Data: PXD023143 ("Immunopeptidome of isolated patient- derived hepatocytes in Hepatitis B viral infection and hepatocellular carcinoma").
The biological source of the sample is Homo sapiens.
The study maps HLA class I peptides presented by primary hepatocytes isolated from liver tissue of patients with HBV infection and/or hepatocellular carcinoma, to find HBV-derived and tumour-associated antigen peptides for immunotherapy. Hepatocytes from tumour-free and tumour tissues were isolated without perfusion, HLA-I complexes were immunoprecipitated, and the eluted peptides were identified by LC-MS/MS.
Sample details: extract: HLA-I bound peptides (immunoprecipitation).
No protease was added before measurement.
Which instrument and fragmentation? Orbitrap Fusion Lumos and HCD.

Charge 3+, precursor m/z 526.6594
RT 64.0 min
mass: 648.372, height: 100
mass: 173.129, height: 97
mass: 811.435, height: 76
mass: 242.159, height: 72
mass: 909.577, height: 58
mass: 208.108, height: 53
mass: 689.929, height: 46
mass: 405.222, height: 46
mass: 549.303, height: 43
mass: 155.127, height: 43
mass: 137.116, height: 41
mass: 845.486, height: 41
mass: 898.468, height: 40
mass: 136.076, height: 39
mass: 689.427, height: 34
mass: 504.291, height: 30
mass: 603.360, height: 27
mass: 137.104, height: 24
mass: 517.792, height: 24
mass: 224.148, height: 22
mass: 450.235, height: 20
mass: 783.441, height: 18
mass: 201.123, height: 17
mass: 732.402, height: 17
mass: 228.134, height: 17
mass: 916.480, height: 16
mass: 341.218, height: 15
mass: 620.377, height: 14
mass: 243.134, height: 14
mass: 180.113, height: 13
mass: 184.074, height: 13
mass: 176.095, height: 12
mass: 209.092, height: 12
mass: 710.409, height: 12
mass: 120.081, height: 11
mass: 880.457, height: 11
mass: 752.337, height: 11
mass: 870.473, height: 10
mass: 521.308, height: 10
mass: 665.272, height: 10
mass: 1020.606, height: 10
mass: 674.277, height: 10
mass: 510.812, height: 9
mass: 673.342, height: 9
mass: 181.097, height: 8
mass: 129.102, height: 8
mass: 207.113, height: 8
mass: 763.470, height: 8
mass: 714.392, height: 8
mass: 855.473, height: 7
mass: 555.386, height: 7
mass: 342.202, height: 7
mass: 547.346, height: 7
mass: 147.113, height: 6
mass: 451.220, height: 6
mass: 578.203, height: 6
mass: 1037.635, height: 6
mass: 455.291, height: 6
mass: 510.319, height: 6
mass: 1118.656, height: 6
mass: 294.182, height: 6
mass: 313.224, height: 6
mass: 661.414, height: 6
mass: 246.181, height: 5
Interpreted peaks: {"y_1": 147.113, "y_5": 555.386, "y_8": 909.577, "y_8++": 455.291, "y_9": 1037.635, "y_13++": 689.427, "b_2": 201.123, "y_1-H2O": 129.102, "y_9-NH3": 1020.606, "y_9-H2O++": 510.319, "y_9-NH3++": 510.812, "a_2": 173.129, "y_13++ isotope": 689.929}
Best match: SLGGLLQPEKPVVLK
Estimated confidence: probable, 90%
Alternative assignments: none found
Mods: none
Chemical formula: C73H128N18O20
Error: +0.7 ppm
Protein: Cytochrome P450 3A4 (CYP3A4, P08684)
Location: 478-492
Neutral mass: 1576.956 Da
Stretches of unproven order: S1-L2, G3-L6, P8-K10, P11-L14